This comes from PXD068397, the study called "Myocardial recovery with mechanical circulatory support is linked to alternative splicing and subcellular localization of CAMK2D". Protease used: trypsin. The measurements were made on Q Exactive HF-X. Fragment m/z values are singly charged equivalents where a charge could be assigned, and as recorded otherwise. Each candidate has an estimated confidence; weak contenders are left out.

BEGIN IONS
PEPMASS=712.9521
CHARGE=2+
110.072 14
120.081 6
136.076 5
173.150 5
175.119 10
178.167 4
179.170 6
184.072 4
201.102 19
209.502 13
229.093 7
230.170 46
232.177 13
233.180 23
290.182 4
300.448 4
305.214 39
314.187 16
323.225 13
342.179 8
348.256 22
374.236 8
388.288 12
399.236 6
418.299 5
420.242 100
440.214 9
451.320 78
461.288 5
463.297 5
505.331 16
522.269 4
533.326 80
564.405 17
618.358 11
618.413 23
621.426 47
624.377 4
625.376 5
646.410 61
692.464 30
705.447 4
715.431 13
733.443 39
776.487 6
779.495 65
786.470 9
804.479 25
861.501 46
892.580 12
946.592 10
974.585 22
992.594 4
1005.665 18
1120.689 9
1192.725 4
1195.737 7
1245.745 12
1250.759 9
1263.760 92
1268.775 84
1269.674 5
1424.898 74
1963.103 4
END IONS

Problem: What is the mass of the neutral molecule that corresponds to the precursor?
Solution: With 1.00728 as the proton mass, (m/z − 1.00728) × 2 = 1423.890 Da.

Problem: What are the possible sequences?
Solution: [TMTpro]-DLISAGLK[TMTpro]
Match probability: 99%
Other candidates: n/a

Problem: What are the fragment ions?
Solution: cleaved tag at 305.214; b1 at 420.242; y1 at 451.320; a2 at 505.331; b2 at 533.326; y2 at 564.405; a3 at 618.413; y3 at 621.426; b3 at 646.410; y4 at 692.464; a4 at 705.447; b4-H2O at 715.431; b4 at 733.443; a5 at 776.487; y5 at 779.495; b5-H2O at 786.470; b5 at 804.479; b6 at 861.501; y6 at 892.580; a7 at 946.592; b7 at 974.585; y7 at 1005.665; precursor at 1424.898

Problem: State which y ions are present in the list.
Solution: y1, y2, y3, y4, y5, y6 and y7.

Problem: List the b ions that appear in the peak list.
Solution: b1, b2, b3, b4, b5, b6 and b7.

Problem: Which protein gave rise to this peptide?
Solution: Alpha-hemoglobin-stabilizing protein (AHSP, Q9NZD4), residues 9 to 16.